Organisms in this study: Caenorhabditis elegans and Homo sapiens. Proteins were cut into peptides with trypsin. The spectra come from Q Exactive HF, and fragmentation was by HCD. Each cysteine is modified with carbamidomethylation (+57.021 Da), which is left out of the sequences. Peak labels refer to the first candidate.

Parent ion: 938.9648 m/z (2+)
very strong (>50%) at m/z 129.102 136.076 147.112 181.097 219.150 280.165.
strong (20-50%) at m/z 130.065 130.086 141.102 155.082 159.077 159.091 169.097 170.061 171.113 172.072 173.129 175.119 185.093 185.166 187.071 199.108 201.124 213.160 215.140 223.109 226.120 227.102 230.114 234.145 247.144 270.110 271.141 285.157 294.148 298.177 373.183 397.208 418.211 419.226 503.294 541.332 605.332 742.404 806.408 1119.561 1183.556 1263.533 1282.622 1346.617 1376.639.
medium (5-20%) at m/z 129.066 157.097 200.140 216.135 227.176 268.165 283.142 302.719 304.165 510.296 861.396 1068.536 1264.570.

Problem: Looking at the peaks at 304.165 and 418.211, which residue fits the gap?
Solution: Between the peaks lies a gap of 114.046, matching asparagine (N), for which the residue mass is 114.043.

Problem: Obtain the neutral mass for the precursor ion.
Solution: First m/z − 1.00728, then × 2: 1875.915 Da.

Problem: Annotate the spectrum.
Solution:
  147.112 y1 +K
  294.148 y2 +M[Oxidation]
  605.332 y5 +PTL
  806.408 y7 +NS
  1068.536 y9 +YV
  1183.556 y10 +D
  1346.617 y11 +Y
  247.144 b2 +FV
  304.165 b3 +G
  418.211 b4 +N
  129.102 y1-H2O
  130.086 y1-NH3
  541.332 y5-CH4SO
  742.404 y7-CH4SO
  1119.561 y10-CH4SO
  1282.622 y11-CH4SO
  219.150 a2
  271.141 internal VGN
  285.157 internal GNL
  136.076 immonium Y

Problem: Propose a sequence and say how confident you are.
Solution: FVGNLYDYVNSPTLM[Oxidation]K - 0.99

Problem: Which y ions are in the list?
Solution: y1, y2, y5, y7, y9, y10 and y11.

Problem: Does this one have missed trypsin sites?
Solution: No, none.

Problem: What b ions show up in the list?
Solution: b2, b3 and b4.

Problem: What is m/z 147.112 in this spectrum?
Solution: m/z 147.112 is y1: the last residue (K), charge 1+.